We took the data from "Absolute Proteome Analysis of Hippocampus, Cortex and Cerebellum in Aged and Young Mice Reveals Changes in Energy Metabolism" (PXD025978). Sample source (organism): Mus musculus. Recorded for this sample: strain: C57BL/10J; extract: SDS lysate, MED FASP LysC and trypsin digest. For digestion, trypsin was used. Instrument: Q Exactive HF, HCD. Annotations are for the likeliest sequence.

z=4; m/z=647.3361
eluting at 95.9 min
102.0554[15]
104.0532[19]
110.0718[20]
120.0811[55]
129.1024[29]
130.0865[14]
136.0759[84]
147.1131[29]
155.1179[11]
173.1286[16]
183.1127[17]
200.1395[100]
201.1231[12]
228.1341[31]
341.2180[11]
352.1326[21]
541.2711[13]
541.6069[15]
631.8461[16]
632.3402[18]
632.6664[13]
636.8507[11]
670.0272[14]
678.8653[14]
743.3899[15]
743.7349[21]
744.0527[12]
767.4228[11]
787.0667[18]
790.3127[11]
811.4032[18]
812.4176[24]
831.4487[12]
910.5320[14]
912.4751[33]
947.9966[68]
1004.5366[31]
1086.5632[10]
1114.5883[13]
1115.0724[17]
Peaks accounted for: 102.0554 (imm(E)) | 104.0532 (imm(M)) | 110.0718 (imm(H)) | 120.0811 (imm(F)) | 129.1024 (y1-H2O) | 130.0865 (y1-NH3) | 136.0759 (imm(Y)) | 147.1131 (y1) | 173.1286 (int. SL-CO) | 183.1127 (int. SL-H2O) | 200.1395 (a2) | 201.1231 (int. SL) | 228.1341 (b2) | 352.1326 (int. MGY) | 632.3402 (y16+++) | 670.0272 (y17+++) | 743.3899 (y19+++) | 787.0667 (y20+++) | 812.4176 (y13++) | 912.4751 (y15++) | 947.9966 (y16++) | 1004.5366 (y17++) | 1086.5632 (y8) | 1114.5883 (y19++)
Candidate peptides: {"NIMGYIASLHELASTERRFYSK": "90%"}
Modified residues: none
Mass error: +3.6 ppm
Backbone bonds with an ion: 8 of 21
Species: Mus musculus
Observed mass: 2585.315 Da